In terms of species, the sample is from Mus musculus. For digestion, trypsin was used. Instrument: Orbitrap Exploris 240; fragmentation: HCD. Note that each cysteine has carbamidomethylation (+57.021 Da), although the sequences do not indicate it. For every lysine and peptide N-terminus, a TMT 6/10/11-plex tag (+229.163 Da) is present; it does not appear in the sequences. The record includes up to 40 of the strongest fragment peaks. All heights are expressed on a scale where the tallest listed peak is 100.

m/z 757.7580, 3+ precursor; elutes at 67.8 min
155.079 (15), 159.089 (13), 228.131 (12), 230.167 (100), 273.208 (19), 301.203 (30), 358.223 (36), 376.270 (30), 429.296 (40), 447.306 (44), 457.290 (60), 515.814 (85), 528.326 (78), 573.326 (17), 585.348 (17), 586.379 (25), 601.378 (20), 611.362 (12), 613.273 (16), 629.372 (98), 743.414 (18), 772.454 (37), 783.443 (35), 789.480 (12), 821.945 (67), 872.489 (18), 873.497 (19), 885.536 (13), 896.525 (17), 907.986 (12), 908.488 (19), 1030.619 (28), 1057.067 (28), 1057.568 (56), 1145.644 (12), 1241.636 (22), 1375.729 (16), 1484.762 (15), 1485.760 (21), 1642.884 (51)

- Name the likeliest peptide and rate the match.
  1. AGVATPGLTEDQLWRAK (99%)

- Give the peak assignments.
  * 155.079 = int PG
* 159.089 = W immonium
* 228.131 = int GVA
* 230.167 = tag ion
* 273.208 = a1
* 301.203 = b1
* 358.223 = b2
* 376.270 = y1
* 429.296 = a3
* 447.306 = y2
* 457.290 = b3
* 515.814 = y6^2
* 528.326 = b4
* 573.326 = y7^2
* 586.379 = y3-NH3
* 601.378 = a5
* 611.362 = b5-H2O
* 613.273 = int PGLTED
* 629.372 = b5
* 772.454 = y4-NH3
* 783.443 = b7
* 789.480 = y4
* 821.945 = y12^2
* 885.536 = y5-NH3
* 896.525 = b8
* 907.986 = y14^2
* 908.488 = y14^2+i
* 1030.619 = y6
* 1145.644 = y7
* 1241.636 = b11
* 1375.729 = y9
* 1642.884 = y12

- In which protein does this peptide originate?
  Sideroflexin-3 (Sfxn3, Q91V61), residues 55 to 71.

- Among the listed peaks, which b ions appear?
  b1, b2, b3, b4, b5, b7, b8 and b11.

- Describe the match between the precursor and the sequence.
  The deviation from the calculated m/z of 757.7669 is -11.7 ppm.

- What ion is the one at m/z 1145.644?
  m/z 1145.644 = y7; the last 7 residues (DQLWRAK), charge 1+.